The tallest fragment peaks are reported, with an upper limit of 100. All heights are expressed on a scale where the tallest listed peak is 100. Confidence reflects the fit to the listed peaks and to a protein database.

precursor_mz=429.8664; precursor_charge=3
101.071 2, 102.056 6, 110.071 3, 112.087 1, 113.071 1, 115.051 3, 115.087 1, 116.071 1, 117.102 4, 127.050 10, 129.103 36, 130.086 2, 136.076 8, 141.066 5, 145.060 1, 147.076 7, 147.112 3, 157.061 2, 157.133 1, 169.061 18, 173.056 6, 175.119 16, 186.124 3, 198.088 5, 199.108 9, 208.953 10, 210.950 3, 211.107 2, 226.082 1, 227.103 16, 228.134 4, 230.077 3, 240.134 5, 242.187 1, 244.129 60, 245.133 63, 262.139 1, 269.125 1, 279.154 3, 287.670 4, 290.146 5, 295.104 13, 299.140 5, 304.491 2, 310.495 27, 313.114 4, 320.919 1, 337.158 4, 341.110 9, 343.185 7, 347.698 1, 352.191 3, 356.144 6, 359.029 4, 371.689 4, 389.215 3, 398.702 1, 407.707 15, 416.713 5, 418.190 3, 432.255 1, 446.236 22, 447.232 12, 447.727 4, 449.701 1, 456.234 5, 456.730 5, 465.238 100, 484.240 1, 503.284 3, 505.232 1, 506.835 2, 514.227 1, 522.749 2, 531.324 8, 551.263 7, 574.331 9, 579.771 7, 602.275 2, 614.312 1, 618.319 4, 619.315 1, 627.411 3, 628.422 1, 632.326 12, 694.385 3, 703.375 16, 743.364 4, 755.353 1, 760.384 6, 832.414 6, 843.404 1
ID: EGGDPEEKGVDR 0.99
Molecular formula: C51H82N16O23
Error: +2.7 ppm
Matched intensity: 40%
Precursor neutral mass: 1286.577 Da
Residues whose order the peaks leave open: none
Interpreted peaks: 102.06: a1; 112.09: imm(R-NH3); 169.06: b2-H2O; 175.12: y1; 226.08: b3-H2O; 230.08: internal GGD; 279.15: y5-NH3++; 287.67: y5++; 290.15: y2; 341.11: b4-H2O; 343.19: y6-H2O++; 352.19: y6++; 356.14: internal PEE; 389.22: y3; 407.71: y7-H2O++; 416.71: y7++; 446.24: y4; 456.23: y8-H2O++; 456.73: y8-NH3++; 465.24: y8++; 484.24: internal PEEK; 522.75: y9++; 551.26: y10++; 574.33: y5; 579.77: y11++; 703.38: y6; 832.41: y7

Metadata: Species of origin: Homo sapiens. Sample details: strain: HEK293T; medium: DMEM with 10% fetal calf serum and 2 mM glutamine; method: Q Exactive, HCD, label-free. Cleaved with trypsin. Precursor fragmentation: HCD.